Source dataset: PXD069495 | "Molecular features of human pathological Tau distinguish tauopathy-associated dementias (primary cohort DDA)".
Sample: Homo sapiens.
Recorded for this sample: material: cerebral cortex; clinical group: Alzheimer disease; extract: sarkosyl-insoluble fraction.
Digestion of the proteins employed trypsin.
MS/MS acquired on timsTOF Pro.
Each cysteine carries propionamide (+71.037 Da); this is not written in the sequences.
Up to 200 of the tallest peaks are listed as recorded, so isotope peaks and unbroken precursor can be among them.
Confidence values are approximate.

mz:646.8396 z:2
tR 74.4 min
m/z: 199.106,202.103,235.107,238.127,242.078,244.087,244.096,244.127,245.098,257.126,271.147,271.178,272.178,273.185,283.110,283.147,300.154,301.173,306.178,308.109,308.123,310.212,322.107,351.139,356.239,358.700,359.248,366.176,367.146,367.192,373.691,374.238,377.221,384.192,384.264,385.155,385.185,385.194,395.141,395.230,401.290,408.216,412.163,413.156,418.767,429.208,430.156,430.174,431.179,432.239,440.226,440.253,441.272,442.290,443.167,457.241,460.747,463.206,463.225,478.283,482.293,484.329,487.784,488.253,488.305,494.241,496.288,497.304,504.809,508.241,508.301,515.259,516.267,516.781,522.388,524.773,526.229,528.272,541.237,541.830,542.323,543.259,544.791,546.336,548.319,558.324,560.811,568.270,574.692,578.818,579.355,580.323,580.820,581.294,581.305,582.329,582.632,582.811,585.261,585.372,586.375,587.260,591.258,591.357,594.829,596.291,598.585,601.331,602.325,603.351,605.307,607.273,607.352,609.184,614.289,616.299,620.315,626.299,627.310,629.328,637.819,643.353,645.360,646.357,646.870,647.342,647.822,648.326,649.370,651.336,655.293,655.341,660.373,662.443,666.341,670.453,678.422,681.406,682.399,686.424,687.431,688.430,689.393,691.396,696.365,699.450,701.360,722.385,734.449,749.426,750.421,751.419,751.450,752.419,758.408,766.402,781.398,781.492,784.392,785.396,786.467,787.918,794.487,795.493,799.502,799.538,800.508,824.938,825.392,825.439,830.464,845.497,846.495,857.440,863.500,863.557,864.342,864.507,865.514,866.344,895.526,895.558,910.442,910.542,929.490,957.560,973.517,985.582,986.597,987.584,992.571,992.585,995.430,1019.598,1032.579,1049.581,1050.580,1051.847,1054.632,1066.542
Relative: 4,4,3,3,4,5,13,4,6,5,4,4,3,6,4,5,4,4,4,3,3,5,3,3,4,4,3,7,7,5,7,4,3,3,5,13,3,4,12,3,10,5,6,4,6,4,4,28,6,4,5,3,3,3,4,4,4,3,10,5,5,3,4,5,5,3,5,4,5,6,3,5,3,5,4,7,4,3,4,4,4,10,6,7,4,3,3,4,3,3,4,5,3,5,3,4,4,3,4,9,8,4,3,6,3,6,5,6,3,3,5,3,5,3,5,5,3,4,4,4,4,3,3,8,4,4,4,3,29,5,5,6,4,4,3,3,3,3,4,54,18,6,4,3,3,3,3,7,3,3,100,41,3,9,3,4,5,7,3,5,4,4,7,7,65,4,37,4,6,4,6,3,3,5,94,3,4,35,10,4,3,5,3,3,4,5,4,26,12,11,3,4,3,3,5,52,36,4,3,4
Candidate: DQWLTTM[+15.9949]LLR, 99%
PTMs: oxidation on M7
Precursor error: +4.0 ppm
Bonds covered: 6 of 9
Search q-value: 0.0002
Neutral mass: 1291.665 Da
Peptide ends: one end was not made by the enzyme
Matched peaks: 750.421 [y6], 863.500 [y7], 799.502 [y7-CH4SO], 686.424 [y6-CH4SO], 1049.581 [y8], 751.419 [y6 isotope], 800.508 [y7-CH4SO isotope], 1050.580 [y8 isotope], 864.507 [y7 isotope], 649.370 [y5], 430.174 [b3], 985.582 [y8-CH4SO], 687.431 [y6-CH4SO isotope], 244.096 [b2], 543.259 [b4], 463.225 [int. LTTM[+15.9949]], 865.514 [y7 2nd isotope], 401.290 [y3], 752.419 [y6 2nd isotope], 585.372 [y5-CH4SO], 688.430 [y6-CH4SO 2nd isotope], 412.163 [b3-H2O], 431.179 [b3 isotope], 1032.579 [y8-NH3], 384.264 [y3-NH3], 580.323 [y9-H2O++], 516.781 [y8-NH3++], 367.192 [y6-NH3++], 626.299 [b5-H2O], 526.229 [b4-NH3], 271.178 [y2-NH3], 548.319 [y4], 845.497 [y7-H2O], 484.329 [y4-CH4SO], 846.495 [y7-H2O isotope], 580.820 [y9-H2O++ isotope]